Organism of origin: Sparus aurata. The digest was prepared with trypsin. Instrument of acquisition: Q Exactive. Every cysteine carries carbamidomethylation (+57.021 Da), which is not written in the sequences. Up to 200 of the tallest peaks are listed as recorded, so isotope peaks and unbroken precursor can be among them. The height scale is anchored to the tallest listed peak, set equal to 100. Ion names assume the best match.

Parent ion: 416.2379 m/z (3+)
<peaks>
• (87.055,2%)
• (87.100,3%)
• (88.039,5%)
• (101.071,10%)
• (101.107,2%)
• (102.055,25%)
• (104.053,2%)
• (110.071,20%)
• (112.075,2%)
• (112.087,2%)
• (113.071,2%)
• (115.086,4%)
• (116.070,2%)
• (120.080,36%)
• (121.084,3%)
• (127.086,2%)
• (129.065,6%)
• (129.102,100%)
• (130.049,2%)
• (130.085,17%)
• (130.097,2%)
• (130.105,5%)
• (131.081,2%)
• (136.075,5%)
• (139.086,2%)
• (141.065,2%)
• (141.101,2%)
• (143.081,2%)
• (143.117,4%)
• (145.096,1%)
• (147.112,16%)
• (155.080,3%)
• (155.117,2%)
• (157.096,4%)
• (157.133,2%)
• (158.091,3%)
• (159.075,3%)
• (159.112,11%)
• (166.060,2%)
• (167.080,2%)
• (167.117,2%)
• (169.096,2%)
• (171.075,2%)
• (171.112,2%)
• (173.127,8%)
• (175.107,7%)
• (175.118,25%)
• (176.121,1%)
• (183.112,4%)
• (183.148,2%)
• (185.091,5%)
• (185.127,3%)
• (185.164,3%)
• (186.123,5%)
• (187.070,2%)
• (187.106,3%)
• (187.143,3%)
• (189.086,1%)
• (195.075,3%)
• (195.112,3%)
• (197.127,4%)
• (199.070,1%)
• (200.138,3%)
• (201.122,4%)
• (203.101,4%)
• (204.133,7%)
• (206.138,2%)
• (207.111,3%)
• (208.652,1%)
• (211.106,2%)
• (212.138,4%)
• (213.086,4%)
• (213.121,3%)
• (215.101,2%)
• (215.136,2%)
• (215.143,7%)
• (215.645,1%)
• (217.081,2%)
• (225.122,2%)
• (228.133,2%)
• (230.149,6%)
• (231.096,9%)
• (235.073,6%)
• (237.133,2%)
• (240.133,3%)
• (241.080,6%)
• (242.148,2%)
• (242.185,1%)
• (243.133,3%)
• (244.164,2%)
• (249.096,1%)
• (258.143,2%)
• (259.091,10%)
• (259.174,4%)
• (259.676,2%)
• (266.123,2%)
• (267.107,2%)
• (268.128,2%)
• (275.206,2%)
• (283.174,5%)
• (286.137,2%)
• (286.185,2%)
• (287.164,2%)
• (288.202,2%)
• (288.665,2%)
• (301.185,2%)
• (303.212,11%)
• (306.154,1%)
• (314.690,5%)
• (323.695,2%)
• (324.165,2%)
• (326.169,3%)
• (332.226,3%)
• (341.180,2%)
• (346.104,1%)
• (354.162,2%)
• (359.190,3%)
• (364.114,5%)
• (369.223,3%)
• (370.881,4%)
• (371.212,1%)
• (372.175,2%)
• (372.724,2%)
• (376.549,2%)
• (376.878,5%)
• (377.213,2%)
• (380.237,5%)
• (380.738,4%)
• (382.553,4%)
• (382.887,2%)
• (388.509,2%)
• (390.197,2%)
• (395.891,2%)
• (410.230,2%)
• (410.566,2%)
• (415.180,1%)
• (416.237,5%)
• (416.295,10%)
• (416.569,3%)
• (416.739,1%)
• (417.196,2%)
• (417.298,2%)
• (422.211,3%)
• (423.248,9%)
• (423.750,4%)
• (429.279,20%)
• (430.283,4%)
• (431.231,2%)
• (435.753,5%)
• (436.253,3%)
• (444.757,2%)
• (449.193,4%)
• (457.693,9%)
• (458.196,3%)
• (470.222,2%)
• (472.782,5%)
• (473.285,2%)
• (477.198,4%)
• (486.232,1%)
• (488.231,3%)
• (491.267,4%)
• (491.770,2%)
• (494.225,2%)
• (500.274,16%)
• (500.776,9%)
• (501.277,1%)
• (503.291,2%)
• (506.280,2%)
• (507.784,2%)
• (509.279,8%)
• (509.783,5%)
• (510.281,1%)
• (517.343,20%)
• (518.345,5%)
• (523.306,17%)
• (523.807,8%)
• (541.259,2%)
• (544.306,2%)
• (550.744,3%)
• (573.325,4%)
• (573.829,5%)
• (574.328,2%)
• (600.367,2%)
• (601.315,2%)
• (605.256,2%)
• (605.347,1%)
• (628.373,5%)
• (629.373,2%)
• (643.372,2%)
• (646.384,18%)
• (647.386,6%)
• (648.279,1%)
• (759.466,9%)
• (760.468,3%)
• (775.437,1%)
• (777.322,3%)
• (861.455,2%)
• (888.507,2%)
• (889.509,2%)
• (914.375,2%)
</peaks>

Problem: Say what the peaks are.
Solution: {"175.118": "y1", "102.055": "Imm-E", "517.343": "y4", "646.384": "y5", "500.274": "y8-H2O²⁺", "303.212": "y2", "500.776": "y8-H2O²⁺ isotope", "759.466": "y6", "509.279": "y8²⁺", "647.386": "y5 isotope", "230.149": "b2", "380.237": "y6²⁺", "518.345": "y4 isotope", "628.373": "y5-H2O", "435.753": "y7-H2O²⁺", "509.783": "y8²⁺ isotope", "314.690": "y5-H2O²⁺", "573.829": "y9²⁺ isotope", "416.237": "precursor³⁺", "259.174": "y4²⁺", "573.325": "y9²⁺", "382.553": "y9³⁺", "212.138": "b2-H2O", "380.738": "y6²⁺ isotope", "488.231": "b4", "760.468": "y6 isotope", "213.121": "b2-NH3", "436.253": "y7-H2O²⁺ isotope", "416.569": "precursor³⁺ isotope", "158.091": "y1-NH3", "200.138": "y3-NH3²⁺", "359.190": "b3", "101.107": "Imm-K", "323.695": "y5²⁺", "354.162": "int EEI-H2O", "286.185": "y2-NH3", "112.087": "Imm-R-NH3", "574.328": "y9²⁺ 2nd isotope", "888.507": "y7", "341.180": "b3-H2O", "444.757": "y7²⁺", "889.509": "y7 isotope", "601.315": "b5", "372.175": "int EEI", "259.676": "y4²⁺ isotope", "629.373": "y5-H2O isotope", "382.887": "y9³⁺ isotope", "410.230": "precursor-H2O³⁺", "470.222": "b4-H2O", "410.566": "precursor-H2O³⁺ isotope", "501.277": "y8-H2O²⁺ 2nd isotope", "176.121": "y1 isotope", "208.652": "y3²⁺", "510.281": "y8²⁺ 2nd isotope"}

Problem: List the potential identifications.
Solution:
1. TKEEIETLKR (prob. 99%)